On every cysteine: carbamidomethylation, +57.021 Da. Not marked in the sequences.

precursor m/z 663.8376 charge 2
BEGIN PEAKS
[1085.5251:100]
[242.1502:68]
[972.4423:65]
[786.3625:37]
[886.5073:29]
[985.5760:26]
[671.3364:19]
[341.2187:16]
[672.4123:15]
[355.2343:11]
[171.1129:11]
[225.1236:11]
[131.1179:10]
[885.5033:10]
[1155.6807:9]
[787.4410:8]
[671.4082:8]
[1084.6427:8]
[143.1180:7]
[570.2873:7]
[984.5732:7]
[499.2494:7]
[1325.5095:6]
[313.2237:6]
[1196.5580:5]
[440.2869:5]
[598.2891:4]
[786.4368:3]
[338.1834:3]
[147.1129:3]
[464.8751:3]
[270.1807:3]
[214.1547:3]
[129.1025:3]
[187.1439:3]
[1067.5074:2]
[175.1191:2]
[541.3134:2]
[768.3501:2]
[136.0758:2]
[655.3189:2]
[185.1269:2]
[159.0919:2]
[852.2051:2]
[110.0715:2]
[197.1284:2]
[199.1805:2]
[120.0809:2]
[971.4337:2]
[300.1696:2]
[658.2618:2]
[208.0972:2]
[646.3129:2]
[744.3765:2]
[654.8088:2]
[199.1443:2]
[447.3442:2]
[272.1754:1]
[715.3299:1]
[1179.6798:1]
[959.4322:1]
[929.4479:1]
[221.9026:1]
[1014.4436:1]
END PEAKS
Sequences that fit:
  LQIWDTAGQER[+10.0083]: 50%
  LQLWDTAGQER[+10.0083]: 50%
Measured neutral mass: 1325.661 Da
Assignments (best match): 185.1269 (y(1)); 499.2494 (y(4)); 570.2873 (y(5)); 671.3364 (y(6)); 786.3625 (y(7)); 972.4423 (y(8)); 1085.5251 (y(9)); 242.1502 (b(2)); 355.2343 (b(3)); 541.3134 (b(4)); 768.3501 (y(7)-H2O); 1067.5074 (y(9)-H2O); 1196.5580 (y(10)-NH3); 598.2891 (y(10)-H2O++); 225.1236 (b(2)-NH3); 214.1547 (a(2)); 655.3189 (precursor-NH3++); 272.1754 (int. IW-CO); 300.1696 (int. IW); 159.0919 (Imm-W)

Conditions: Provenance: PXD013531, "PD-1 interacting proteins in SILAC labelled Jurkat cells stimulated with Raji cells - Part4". The sample was prepared from Homo sapiens. Recorded for this sample: strain: Jurkat T cells with heavy-labelled Raji B cells; material: PD-1-OST affinity-purified complexes from cell lysate; extract: Strep-Tactin affinity purification. Proteolysis was carried out with trypsin. Source instrument: Orbitrap Fusion Lumos. Multiply charged fragments may be listed at their singly charged m/z, since the data were charge-deconvoluted.